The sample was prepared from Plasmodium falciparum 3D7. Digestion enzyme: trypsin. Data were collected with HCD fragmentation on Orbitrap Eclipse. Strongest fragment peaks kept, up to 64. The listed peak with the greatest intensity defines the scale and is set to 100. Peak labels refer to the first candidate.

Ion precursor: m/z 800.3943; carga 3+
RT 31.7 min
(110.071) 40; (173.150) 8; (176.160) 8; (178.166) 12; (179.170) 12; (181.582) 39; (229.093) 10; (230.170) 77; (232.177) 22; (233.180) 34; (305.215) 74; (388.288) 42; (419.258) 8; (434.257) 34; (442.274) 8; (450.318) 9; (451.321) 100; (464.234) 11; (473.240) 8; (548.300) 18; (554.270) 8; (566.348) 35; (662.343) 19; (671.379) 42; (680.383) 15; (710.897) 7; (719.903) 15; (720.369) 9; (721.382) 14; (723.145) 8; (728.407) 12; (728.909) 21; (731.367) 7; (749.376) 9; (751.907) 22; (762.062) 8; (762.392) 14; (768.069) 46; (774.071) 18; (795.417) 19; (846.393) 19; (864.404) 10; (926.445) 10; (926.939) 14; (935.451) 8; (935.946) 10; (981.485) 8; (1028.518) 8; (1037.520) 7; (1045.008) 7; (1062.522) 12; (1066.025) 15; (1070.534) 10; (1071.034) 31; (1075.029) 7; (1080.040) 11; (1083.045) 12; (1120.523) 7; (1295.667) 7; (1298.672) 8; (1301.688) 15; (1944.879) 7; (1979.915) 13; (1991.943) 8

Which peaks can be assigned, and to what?
- 451.321: y_1 +K[+304.2071]
- 566.348: y_2 +D
- 795.417: y_4 +ND
- 671.379: y_6^2 +NK[+304.2071]
- 728.407: y_7^2 +N
- 926.445: y_10^2 +NS[+79.9663]D
- 434.257: b_1 +[+304.2071]-E
- 548.300: b_2 +N
- 662.343: b_3 +N
- 731.367: b_4-98
- 846.393: b_5-98
- 305.215: tag ion
- 728.909: y_7^2 isotope
- 926.939: y_10^2 isotope

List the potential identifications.
- [+304.2071]-ENNS[+79.9663]DNNK[+304.2071]NDDK[+304.2071] [high, 98%]

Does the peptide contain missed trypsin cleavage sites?
1 found, after K8.

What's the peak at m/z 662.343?
The signal at m/z 662.343 is annotated b_3: the first 3 residues (ENN), charge 1+.

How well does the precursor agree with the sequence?
The error is +1.1 ppm, given a calculated m/z of 800.3934.

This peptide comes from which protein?
HECT-type E3 ubiquitin transferase (PF3D7_0704600, C0H4K6), residues 210 to 221.